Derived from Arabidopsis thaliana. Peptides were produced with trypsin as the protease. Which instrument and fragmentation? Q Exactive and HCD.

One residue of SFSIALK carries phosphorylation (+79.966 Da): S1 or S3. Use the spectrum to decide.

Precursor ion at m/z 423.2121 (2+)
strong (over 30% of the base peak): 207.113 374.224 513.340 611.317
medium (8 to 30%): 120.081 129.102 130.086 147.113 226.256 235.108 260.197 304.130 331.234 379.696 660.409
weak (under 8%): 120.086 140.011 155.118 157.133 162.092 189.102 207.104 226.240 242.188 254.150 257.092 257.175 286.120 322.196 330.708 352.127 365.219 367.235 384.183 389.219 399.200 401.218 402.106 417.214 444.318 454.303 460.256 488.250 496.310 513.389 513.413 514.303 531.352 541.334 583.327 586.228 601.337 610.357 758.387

The fragment evidence, b2 at 235.108, y6²⁺ at 379.696 and y5 at 611.317, agrees with S3 but not with S1. SFS[Phospho]IALK, modified at S3.

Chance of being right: 99%
Interpreted peaks:
y1	147.113
y2	260.197
y3	331.234
y4	444.318
y5	611.317
y6	758.387
y6²⁺	379.696
b2	235.108
b3	402.106
b5	586.228
y1-H2O	129.102
y1-NH3	130.086
y2-H2O	242.188
y5-H3PO4	513.340
y5-H3PO4²⁺	257.175
y6-H3PO4	660.409
y6-H3PO4²⁺	330.708
b3-H3PO4	304.130
b4-H3PO4	417.214
b5-H3PO4	488.250
b6-H3PO4	601.337
a2	207.113
prec-H3PO4²⁺	374.224
int(S[Phospho]IA)	352.127
immonium F	120.081